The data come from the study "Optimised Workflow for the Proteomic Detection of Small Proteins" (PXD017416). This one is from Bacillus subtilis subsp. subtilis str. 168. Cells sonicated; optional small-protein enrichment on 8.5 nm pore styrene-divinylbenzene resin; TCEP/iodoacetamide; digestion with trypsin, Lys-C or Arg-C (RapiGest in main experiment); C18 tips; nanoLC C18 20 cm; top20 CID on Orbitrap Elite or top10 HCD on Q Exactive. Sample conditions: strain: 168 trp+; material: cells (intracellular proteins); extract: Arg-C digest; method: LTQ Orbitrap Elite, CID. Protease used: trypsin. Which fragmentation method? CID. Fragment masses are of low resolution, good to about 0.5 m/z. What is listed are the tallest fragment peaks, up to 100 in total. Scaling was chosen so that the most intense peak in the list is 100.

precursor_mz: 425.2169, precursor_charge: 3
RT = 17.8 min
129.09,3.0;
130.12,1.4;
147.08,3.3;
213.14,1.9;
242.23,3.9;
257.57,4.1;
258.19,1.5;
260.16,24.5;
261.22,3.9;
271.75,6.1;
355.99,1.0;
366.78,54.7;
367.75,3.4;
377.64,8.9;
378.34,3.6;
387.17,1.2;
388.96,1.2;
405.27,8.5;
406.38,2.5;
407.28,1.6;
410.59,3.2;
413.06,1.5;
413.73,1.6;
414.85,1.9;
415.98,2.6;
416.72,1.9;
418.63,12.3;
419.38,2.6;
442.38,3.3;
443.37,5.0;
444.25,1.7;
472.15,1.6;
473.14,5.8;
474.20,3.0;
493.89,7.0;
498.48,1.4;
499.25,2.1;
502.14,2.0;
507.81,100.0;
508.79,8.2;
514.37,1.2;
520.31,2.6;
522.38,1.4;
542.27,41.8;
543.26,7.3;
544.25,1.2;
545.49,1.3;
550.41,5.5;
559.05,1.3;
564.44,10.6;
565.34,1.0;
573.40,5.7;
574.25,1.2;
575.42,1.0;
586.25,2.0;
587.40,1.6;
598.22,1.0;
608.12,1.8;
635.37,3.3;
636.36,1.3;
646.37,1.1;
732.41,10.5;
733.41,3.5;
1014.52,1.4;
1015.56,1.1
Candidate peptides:
  RTFHPDMEIK - 0.99
PTMs: none | Mass error: +0.3 ppm | Share of listed intensity explained: 73% | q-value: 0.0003 | Source protein: Large ribosomal subunit protein uL6 (rplF, P46898) | Protein positions: 36-45 | Organism: Bacillus subtilis | Measured neutral mass: 1272.629 Da | Termini: one end was not made by the enzyme
Fragment matches: 147.08: y1, 260.16: y2, 520.31: y4, 635.37: y5, 732.41: y6, 366.78: y6²⁺, 405.27: b3, 542.27: b4, 271.75: b4²⁺, 377.64: b6²⁺, 443.37: b7²⁺, 1014.52: b8, 507.81: b8²⁺, 564.44: b9²⁺, 242.23: y2-H2O, 550.41: y9-H2O²⁺, 406.38: b3 M+1, 543.26: b4 M+1, 636.36: y5 M+1, 733.41: y6 M+1, 1015.56: b8 M+1